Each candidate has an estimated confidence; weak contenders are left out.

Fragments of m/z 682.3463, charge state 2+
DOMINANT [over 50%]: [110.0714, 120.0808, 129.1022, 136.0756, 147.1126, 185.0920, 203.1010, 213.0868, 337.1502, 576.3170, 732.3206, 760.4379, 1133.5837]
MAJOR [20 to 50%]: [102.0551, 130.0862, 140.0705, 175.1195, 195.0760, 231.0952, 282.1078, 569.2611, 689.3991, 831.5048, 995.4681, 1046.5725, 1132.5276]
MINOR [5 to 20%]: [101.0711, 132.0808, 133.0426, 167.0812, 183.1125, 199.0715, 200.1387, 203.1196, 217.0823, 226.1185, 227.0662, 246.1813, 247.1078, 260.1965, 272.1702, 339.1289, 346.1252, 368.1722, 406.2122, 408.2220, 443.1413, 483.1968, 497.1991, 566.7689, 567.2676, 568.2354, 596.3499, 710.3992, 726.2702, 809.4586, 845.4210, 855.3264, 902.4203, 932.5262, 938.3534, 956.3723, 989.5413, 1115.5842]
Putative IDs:
1) (ac)-STSGGTAALGC(cam)LVK (80%)
Neutral mass: 1362.678 Da
Fragment assignments: 147.1126 [y1] | 246.1813 [y2] | 576.3170 [y5] | 689.3991 [y6] | 760.4379 [y7] | 932.5262 [y9] | 989.5413 [y10] | 1046.5725 [y11] | 1133.5837 [y12] | 231.0952 [b2] | 129.1022 [y1-18] | 130.0862 [y1-17] | 1115.5842 [y12-18] | 213.0868 [b2-18] | 102.0551 [a1] | 203.1010 [a2] | 133.0426 [imm. C(cam)]

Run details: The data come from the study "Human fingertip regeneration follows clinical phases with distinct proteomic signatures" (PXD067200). Organism: Homo sapiens. The sample: material: wound fluid; clinical group: fingertip amputation wound; treatment: silicone finger cap. The sample was digested using trypsin. Data acquired on Q Exactive HF.